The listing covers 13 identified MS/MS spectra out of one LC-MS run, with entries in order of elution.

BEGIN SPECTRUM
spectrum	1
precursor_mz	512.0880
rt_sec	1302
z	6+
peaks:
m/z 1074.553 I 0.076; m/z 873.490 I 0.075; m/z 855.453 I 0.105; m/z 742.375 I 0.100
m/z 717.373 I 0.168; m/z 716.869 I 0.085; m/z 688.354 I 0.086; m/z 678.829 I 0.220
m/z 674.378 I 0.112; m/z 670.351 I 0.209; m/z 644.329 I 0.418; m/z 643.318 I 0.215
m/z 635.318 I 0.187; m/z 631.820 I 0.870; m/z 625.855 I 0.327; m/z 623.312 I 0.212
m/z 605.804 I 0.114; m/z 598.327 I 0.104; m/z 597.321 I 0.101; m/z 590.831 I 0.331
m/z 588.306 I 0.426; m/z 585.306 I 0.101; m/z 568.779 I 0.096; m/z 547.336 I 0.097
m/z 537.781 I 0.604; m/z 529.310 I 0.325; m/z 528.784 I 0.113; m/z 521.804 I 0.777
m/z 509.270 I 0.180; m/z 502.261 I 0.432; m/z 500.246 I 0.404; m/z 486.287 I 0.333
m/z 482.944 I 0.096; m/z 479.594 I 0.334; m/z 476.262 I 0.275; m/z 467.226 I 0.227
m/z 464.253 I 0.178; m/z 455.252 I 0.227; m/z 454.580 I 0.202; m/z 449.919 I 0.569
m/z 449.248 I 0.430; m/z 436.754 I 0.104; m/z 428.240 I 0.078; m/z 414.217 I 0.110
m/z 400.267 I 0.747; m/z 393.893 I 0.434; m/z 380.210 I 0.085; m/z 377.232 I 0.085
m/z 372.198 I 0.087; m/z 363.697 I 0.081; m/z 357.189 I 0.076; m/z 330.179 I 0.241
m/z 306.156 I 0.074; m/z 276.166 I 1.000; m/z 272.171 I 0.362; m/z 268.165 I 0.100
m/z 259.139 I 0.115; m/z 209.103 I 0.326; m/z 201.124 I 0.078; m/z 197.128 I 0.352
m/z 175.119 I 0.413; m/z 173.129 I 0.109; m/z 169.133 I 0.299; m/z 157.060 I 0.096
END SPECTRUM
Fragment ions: 400.267 -> y3, 529.310 -> y4, 644.329 -> y5, 873.490 -> y7, 509.270 -> y9^2, 1074.553 -> y10, 537.781 -> y10^2, 588.306 -> y11^2, 631.820 -> y12^2, 688.354 -> y13^2, 716.869 -> y14^2, 623.312 -> y19^3, 201.124 -> b2, 643.318 -> b6, 528.784 -> b10^2, 855.453 -> y7-H2O, 428.240 -> y7-H2O^2, 635.318 -> b13-H2O^2, 678.829 -> b14-H2O^2, 173.129 -> a2
Leading candidate: VTGTHFKPSTSGSSSSSGLSTGSGTKDEPRK (0.90)

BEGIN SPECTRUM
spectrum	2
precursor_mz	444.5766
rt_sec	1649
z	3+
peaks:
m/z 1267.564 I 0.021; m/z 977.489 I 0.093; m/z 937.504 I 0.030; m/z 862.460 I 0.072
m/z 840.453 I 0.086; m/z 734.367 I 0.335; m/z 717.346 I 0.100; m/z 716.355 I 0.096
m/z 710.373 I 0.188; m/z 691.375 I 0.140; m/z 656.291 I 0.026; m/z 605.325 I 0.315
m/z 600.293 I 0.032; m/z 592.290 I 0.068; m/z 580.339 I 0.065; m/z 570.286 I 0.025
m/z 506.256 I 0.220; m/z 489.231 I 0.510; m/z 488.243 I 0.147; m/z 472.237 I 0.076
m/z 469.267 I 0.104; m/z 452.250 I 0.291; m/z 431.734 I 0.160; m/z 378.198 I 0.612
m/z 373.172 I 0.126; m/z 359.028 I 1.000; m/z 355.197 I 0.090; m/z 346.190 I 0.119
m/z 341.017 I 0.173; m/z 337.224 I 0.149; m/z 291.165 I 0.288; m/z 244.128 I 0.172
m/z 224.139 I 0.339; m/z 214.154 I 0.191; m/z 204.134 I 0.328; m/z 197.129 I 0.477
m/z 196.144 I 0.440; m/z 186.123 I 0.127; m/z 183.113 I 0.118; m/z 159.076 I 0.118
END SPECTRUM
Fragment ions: 204.134 -> y2, 291.165 -> y3, 378.198 -> y4, 506.256 -> y5, 605.325 -> y6, 734.367 -> y7, 862.460 -> y8, 431.734 -> y8^2, 977.489 -> y9, 186.123 -> y2-H2O, 488.243 -> y5-H2O, 489.231 -> y5-NH3, 716.355 -> y7-H2O, 717.346 -> y7-NH3, 224.139 -> b2-H2O, 337.224 -> b3-H2O, 452.250 -> b4-H2O, 580.339 -> b5-H2O, 710.373 -> b6-NH3, 355.197 -> b6-H2O^2, 937.504 -> b8-NH3, 214.154 -> a2, 244.128 -> DK internal, 373.172 -> DKE internal, 472.237 -> DKEV internal
Leading candidate: QLLDKEVQSSGK (0.99)

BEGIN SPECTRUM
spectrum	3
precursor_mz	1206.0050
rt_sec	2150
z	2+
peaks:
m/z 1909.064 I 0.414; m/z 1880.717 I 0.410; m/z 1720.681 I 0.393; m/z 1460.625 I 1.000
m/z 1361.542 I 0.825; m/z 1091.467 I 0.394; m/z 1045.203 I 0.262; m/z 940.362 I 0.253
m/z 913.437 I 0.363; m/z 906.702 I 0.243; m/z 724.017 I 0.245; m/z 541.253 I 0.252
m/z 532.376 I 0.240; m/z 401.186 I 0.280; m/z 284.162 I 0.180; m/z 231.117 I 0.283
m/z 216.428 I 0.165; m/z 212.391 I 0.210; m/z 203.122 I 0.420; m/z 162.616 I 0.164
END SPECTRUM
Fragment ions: 541.253 -> y4, 913.437 -> y7, 1361.542 -> y10, 1460.625 -> y11, 940.362 -> y15^2, 231.117 -> b2, 401.186 -> b4-H2O, 203.122 -> a2
Leading candidate: MVSTLC(+57.02)SGDVC(+57.02)QC(+57.02)SERPC(+57.02)HK (0.90)

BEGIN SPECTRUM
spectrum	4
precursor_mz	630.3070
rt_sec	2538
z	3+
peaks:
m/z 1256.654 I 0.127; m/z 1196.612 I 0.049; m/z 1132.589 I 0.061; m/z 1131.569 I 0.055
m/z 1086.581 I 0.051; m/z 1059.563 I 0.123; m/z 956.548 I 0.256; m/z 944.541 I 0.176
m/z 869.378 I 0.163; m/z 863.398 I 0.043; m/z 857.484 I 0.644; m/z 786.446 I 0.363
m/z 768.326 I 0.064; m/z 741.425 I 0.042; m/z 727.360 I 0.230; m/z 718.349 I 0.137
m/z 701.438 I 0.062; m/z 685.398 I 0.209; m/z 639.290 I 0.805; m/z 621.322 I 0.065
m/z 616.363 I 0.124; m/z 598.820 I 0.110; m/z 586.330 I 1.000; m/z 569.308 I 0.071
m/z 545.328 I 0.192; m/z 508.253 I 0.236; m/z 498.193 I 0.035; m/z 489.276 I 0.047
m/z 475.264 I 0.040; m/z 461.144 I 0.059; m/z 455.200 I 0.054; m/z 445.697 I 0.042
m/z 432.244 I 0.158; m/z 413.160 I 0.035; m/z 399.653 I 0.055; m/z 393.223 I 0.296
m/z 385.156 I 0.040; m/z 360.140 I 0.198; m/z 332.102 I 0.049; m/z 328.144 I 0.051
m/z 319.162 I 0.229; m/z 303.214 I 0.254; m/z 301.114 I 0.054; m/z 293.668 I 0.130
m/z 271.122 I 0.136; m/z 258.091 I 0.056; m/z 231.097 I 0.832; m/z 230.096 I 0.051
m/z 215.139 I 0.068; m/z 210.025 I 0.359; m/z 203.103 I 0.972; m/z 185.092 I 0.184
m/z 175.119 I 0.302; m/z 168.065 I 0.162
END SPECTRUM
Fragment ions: 175.119 -> y1, 489.276 -> y4, 586.330 -> y5, 293.668 -> y5^2, 685.398 -> y6, 786.446 -> y7, 857.484 -> y8, 956.548 -> y9, 1256.654 -> y12, 231.097 -> b2, 360.140 -> b3, 569.308 -> y5-NH3, 203.103 -> a2, 301.114 -> GNE internal, 332.102 -> C(+57.02)GN internal, 461.144 -> C(+57.02)GNE internal
Leading candidate: TEELC(+57.02)GNEVATVPEKGR (0.99)

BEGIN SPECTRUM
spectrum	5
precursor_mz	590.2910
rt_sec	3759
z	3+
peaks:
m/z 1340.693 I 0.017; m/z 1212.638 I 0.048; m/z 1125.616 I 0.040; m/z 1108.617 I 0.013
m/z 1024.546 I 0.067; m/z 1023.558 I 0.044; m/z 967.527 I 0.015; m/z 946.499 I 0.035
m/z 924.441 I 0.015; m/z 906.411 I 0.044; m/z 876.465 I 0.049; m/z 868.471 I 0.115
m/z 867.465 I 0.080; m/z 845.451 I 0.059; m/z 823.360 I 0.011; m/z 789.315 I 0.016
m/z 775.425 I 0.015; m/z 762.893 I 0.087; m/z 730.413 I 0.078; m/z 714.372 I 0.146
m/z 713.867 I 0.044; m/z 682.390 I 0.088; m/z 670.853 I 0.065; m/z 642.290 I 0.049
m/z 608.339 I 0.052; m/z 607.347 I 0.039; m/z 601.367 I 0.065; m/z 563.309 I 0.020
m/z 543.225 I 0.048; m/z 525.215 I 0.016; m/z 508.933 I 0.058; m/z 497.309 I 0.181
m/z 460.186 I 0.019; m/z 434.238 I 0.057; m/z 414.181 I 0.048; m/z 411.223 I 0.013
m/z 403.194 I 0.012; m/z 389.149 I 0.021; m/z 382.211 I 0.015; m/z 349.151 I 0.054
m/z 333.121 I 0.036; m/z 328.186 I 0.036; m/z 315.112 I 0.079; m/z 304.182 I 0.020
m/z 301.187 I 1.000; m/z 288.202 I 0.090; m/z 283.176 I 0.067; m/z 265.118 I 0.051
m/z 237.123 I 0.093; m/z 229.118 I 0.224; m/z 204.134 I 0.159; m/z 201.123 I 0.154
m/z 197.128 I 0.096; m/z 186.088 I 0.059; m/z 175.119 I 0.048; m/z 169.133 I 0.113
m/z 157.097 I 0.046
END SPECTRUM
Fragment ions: 204.134 -> y2, 301.187 -> y3, 497.309 -> y5, 682.390 -> y7, 845.451 -> y8, 946.499 -> y9, 229.118 -> b2, 328.186 -> b3, 823.360 -> b7, 283.176 -> y3-H2O, 608.339 -> y6-NH3, 642.290 -> b6-H2O, 201.123 -> a2, 169.133 -> PV-CO internal, 186.088 -> GQ internal, 197.128 -> PV internal, 237.123 -> TY-CO internal, 265.118 -> TY internal, 315.112 -> C(+57.02)AT-H2O internal, 333.121 -> C(+57.02)AT internal, 349.151 -> YGQ internal, 382.211 -> GQPV internal, 389.149 -> EVC(+57.02) internal, 460.186 -> EVC(+57.02)A internal
Leading candidate: VEVC(+57.02)ATYTYGQPVPGK (0.99)

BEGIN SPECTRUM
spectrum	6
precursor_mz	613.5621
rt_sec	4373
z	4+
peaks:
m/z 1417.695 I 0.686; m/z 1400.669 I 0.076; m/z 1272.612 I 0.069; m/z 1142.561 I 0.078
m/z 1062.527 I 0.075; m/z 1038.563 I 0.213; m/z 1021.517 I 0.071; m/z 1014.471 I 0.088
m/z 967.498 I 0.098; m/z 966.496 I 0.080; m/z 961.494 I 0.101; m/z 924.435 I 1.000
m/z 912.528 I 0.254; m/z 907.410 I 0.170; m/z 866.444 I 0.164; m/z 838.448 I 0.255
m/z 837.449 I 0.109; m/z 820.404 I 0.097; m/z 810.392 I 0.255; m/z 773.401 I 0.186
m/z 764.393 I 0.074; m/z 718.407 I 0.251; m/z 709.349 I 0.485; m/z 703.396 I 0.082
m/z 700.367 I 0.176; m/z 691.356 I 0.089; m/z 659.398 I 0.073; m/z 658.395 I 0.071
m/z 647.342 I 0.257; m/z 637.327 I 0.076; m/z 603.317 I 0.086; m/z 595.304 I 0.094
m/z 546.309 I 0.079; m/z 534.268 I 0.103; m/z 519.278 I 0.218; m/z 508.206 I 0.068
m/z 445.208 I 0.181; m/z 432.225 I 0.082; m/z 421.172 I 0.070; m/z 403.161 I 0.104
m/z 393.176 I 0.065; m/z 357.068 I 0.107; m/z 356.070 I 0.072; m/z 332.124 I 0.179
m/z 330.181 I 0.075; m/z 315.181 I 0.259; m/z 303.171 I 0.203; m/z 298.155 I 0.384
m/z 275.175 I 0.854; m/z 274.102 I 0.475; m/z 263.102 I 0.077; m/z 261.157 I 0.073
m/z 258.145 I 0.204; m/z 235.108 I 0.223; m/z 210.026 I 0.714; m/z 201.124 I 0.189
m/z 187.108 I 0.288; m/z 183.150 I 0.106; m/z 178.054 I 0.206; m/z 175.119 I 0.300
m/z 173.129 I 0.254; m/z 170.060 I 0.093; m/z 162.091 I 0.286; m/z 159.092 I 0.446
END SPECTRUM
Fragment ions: 519.278 -> y4, 718.407 -> y6, 961.494 -> y8, 595.304 -> y10^2, 1417.695 -> y12, 709.349 -> y12^2, 773.401 -> y13^2, 866.444 -> y14^2, 966.496 -> y16^2, 187.108 -> b2, 258.145 -> b3, 315.181 -> y5-H2O^2, 1400.669 -> y12-NH3, 764.393 -> y13-H2O^2, 274.102 -> SAD internal, 421.172 -> SADF internal, 534.268 -> FSIW internal, 159.092 -> imm(W)
Leading candidate: VSADFSIWKPMDINEAKDKEK (0.99)

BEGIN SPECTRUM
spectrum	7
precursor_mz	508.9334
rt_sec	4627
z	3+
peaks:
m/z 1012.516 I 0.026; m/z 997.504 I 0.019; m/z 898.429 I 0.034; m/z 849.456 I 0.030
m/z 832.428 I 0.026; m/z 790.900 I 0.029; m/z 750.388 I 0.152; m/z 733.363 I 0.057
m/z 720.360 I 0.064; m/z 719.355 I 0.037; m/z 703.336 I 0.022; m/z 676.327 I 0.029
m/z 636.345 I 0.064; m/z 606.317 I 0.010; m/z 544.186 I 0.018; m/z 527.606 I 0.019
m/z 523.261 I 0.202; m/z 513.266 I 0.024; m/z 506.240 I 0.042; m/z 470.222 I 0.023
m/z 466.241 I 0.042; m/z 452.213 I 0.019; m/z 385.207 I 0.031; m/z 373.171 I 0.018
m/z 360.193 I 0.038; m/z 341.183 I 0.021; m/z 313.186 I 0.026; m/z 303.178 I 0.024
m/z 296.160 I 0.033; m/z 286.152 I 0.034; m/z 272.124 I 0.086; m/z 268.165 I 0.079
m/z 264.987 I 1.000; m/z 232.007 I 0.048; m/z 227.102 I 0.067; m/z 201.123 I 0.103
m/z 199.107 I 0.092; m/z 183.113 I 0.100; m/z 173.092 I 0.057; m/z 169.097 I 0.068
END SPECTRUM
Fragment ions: 303.178 -> y2, 466.241 -> y3, 523.261 -> y4, 636.345 -> y5, 750.388 -> y6, 849.456 -> y7, 1012.516 -> y8, 272.124 -> b3, 385.207 -> b4, 513.266 -> b5, 676.327 -> b6, 286.152 -> y2-NH3, 506.240 -> y4-NH3, 733.363 -> y6-NH3, 832.428 -> y7-NH3, 173.092 -> a2, 313.186 -> ALQ internal
Leading candidate: AEALQYVNLGYQR (0.99)

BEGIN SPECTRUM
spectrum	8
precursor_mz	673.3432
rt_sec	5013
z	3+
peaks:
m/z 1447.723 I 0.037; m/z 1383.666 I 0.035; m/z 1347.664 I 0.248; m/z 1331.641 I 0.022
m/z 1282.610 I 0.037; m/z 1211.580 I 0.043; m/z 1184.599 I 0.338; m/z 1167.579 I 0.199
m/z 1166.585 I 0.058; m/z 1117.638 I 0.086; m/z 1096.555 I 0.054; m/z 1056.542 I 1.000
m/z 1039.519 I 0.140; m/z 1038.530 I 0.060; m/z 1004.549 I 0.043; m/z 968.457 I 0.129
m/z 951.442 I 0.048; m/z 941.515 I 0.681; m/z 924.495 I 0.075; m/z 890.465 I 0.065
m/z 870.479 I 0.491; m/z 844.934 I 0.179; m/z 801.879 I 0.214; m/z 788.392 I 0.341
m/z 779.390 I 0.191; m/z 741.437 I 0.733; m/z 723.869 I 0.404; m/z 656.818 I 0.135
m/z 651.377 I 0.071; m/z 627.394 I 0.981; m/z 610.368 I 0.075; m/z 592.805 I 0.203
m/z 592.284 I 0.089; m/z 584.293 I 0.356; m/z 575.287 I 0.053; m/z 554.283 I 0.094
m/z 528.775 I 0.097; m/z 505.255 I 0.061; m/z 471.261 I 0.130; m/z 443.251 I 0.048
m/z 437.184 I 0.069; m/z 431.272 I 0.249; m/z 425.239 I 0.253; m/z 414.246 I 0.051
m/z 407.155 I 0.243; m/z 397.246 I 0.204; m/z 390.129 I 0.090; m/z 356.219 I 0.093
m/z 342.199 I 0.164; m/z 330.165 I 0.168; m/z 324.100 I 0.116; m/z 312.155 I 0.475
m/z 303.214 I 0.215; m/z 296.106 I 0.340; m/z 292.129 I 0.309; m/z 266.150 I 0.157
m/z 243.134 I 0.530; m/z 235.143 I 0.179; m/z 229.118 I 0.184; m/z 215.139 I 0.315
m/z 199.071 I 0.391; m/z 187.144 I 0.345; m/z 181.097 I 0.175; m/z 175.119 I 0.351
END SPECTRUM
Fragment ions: 175.119 -> y1, 303.214 -> y2, 431.272 -> y3, 627.394 -> y5, 741.437 -> y6, 870.479 -> y7, 941.515 -> y8, 471.261 -> y8^2, 1056.542 -> y9, 528.775 -> y9^2, 1184.599 -> y10, 592.805 -> y10^2, 1347.664 -> y11, 723.869 -> y12^2, 788.392 -> y13^2, 844.934 -> y14^2, 330.165 -> b3, 443.251 -> b4, 414.246 -> y3-NH3, 610.368 -> y5-NH3, 924.495 -> y8-NH3, 1038.530 -> y9-H2O, 1039.519 -> y9-NH3, 1166.585 -> y10-H2O, 1167.579 -> y10-NH3, 584.293 -> y10-NH3^2, 779.390 -> y13-H2O^2, 199.071 -> b2-H2O, 312.155 -> b3-H2O, 425.239 -> b4-H2O, 554.283 -> b5-H2O, 215.139 -> LE-CO internal, 229.118 -> EV internal, 243.134 -> LE internal, 292.129 -> YQ internal, 342.199 -> LEV internal, 356.219 -> LLE internal, 407.155 -> YQD internal
Leading candidate: ESLLEVYQDAENPVQKR (0.99)
Probably mixed in: C(+57.02)YLSITADKQTFSWSGR, charge 3, m/z 673.99; its peaks: 324.100 -> b2, 437.184 -> b3, 505.255 -> y4, 592.284 -> y5, 968.457 -> y8, 1096.555 -> y9, 1211.580 -> y10, 1282.610 -> y11, 1383.666 -> y12

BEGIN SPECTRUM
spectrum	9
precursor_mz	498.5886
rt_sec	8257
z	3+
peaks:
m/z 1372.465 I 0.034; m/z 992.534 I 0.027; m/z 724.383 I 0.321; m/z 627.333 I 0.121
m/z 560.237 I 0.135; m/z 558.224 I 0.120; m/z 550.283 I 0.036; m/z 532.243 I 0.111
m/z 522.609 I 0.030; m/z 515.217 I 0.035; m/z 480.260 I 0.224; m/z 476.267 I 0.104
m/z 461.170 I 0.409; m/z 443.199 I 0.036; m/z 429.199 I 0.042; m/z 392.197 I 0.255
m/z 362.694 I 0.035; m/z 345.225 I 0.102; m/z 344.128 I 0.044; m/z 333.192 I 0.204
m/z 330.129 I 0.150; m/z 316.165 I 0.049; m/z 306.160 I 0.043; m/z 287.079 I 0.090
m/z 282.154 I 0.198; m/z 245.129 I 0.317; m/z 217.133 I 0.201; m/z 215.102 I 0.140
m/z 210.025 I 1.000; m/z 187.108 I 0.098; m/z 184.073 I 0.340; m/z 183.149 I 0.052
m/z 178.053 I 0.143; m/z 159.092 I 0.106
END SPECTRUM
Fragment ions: 333.192 -> y2, 480.260 -> y3, 627.333 -> y4, 724.383 -> y5, 362.694 -> y5^2, 461.170 -> b4, 560.237 -> b5, 316.165 -> y2-NH3, 532.243 -> a5, 330.129 -> DVD internal, 392.197 -> PFF internal, 429.199 -> DVDV internal, 159.092 -> imm(W)
Leading candidate: MDVDVPLPFFWK (0.99)

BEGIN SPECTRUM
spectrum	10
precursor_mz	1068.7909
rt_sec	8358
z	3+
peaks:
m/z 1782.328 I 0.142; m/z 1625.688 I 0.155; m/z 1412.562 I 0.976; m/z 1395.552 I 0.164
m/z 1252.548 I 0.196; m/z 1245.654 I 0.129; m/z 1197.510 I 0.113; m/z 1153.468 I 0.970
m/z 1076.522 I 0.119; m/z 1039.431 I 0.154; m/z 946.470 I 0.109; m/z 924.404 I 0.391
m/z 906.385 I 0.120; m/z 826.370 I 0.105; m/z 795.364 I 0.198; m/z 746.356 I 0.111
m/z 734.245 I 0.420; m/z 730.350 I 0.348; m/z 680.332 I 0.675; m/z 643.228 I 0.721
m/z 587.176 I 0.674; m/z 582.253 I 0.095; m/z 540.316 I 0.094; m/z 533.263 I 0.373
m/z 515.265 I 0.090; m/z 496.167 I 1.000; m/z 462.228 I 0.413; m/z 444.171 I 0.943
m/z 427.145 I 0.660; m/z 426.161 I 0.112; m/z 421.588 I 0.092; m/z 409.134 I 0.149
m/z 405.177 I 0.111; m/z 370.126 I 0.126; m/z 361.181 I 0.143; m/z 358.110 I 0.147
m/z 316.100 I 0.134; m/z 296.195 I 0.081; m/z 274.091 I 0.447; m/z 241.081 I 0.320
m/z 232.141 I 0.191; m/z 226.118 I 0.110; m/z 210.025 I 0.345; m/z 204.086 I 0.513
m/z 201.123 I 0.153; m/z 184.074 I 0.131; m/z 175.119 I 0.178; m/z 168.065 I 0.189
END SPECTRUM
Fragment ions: 175.119 -> y1, 232.141 -> y2, 361.181 -> y3, 462.228 -> y4, 533.263 -> y5, 680.332 -> y6, 795.364 -> y7, 924.404 -> y8, 1039.431 -> y9, 1153.468 -> y10, 1252.548 -> y11, 1412.562 -> y12, 1625.688 -> y14, 241.081 -> b2, 370.126 -> b3, 427.145 -> b4, 587.176 -> b5, 734.245 -> b6, 515.265 -> y5-H2O, 906.385 -> y8-H2O, 1395.552 -> y12-NH3, 409.134 -> b4-H2O, 201.123 -> IS internal, 405.177 -> FQE internal
Leading candidate: (-17.03)-QEEGC(+57.02)FISIFQEQNVC(+57.02)VNDEDFATEGR (0.99)

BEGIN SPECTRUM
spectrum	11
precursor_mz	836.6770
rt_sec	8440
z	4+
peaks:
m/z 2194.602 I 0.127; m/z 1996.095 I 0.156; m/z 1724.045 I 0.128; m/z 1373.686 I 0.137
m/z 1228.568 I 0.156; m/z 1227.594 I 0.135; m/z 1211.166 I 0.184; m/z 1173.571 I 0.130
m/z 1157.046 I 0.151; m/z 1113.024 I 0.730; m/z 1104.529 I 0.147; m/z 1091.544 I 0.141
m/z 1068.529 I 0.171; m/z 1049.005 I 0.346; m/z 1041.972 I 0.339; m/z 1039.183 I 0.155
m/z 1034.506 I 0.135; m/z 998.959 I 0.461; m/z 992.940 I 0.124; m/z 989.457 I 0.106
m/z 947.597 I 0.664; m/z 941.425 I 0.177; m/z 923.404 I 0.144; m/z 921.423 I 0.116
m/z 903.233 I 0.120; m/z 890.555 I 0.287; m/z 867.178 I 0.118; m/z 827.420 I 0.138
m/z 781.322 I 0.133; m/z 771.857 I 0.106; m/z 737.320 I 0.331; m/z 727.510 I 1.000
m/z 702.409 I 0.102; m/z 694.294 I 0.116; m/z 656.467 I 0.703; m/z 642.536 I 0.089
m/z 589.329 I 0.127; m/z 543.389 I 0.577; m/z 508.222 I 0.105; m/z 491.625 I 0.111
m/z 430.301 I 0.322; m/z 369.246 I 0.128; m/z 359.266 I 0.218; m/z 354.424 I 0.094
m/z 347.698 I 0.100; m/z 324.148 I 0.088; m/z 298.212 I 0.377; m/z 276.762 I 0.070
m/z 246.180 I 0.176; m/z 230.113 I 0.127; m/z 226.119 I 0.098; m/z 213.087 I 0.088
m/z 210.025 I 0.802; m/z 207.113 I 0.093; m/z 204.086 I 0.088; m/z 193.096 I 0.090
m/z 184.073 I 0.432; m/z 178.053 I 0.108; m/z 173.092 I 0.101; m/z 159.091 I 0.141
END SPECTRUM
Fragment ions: 246.180 -> y2, 359.266 -> y3, 430.301 -> y4, 543.389 -> y5, 656.467 -> y6, 727.510 -> y7, 890.555 -> y8, 947.597 -> y9, 1211.166 -> y22^2, 1091.544 -> y30^3, 230.113 -> b3, 737.320 -> b8, 923.404 -> b9, 941.425 -> b17^2, 1113.024 -> b20^2, 1227.594 -> b23^2, 173.092 -> AT internal, 213.087 -> PD internal, 298.212 -> ALL internal, 324.148 -> HW internal, 694.294 -> PDGTHW internal, 159.091 -> imm(W)
Leading candidate: AASPDGTHWPDSENRLFTLEATGYALLALVK (0.90)

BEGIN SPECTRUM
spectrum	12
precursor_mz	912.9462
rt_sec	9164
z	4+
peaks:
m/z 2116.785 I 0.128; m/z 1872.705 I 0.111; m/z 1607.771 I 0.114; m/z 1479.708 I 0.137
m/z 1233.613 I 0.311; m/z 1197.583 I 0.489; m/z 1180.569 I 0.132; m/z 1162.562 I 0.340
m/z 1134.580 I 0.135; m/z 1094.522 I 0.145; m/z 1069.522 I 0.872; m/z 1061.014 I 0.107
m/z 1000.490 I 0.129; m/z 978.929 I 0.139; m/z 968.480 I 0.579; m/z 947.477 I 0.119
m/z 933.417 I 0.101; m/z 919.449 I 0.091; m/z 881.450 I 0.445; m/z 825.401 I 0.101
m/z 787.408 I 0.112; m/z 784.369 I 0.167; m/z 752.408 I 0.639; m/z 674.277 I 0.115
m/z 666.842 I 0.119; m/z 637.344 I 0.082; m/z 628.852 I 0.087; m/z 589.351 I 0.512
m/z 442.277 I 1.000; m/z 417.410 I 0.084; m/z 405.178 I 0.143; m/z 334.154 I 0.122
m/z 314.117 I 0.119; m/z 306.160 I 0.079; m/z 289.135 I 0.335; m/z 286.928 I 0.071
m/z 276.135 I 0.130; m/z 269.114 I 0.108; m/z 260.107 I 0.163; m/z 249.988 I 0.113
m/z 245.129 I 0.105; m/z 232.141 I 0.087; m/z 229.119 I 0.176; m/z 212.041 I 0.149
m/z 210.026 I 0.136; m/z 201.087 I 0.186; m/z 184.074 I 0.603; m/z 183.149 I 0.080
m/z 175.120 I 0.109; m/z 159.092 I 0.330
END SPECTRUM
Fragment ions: 175.120 -> y1, 232.141 -> y2, 442.277 -> y4, 589.351 -> y5, 752.408 -> y6, 881.450 -> y7, 968.480 -> y8, 1069.522 -> y9, 1197.583 -> y10, 334.154 -> b2, 1162.562 -> b10, 947.477 -> b16^2, 1180.569 -> y10-NH3, 1607.771 -> y15-NH3, 1061.014 -> b19-H2O^2, 306.160 -> a2, 1134.580 -> a10, 201.087 -> EA internal, 229.119 -> EV internal, 245.129 -> PF internal, 276.135 -> FQ internal, 405.178 -> FQE internal, 159.092 -> imm(W)
Leading candidate: WFNGGSRPFIFQEVIDMGGEAIQTSEYFPLGR (0.90)

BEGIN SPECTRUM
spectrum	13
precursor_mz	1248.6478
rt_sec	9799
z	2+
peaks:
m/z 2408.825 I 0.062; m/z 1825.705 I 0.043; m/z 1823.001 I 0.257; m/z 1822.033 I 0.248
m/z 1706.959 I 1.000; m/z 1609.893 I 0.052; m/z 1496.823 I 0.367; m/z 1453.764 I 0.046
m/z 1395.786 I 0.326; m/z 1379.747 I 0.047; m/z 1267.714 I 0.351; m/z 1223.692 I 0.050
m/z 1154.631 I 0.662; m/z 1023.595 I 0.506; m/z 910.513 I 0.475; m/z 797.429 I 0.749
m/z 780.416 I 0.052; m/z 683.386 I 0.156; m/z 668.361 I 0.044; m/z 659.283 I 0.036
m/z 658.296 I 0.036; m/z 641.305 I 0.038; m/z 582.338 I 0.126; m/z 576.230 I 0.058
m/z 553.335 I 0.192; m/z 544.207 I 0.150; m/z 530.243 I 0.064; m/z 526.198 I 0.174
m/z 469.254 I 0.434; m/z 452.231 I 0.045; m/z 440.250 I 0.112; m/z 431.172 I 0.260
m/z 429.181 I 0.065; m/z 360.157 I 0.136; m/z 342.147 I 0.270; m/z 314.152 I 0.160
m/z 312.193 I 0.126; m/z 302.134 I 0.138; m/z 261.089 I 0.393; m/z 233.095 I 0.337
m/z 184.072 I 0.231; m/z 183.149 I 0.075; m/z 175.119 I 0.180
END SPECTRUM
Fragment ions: 175.119 -> y1, 469.254 -> y3, 582.338 -> y4, 683.386 -> y5, 797.429 -> y6, 910.513 -> y7, 1023.595 -> y8, 1154.631 -> y9, 1267.714 -> y10, 1395.786 -> y11, 1496.823 -> y12, 1706.959 -> y14, 261.089 -> b2, 360.157 -> b3, 452.231 -> y3-NH3, 342.147 -> b3-H2O, 429.181 -> b4-H2O, 544.207 -> b5-H2O, 233.095 -> a2, 302.134 -> VSD internal, 312.193 -> PLT internal, 431.172 -> SDLD internal, 440.250 -> PLTQ internal, 553.335 -> PLTQL internal
Leading candidate: EMVSDLDPLTQLMLINTIFFR (0.99)

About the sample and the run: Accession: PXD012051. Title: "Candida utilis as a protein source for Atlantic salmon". Sample: Salmo salar. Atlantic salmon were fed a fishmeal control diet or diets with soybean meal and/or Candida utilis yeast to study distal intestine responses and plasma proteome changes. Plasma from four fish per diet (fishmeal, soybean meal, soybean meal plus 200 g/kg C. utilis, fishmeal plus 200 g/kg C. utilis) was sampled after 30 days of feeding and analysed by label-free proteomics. Sample conditions: material: blood plasma. The peptides result from digestion with trypsin. Spectra were acquired on Q Exactive.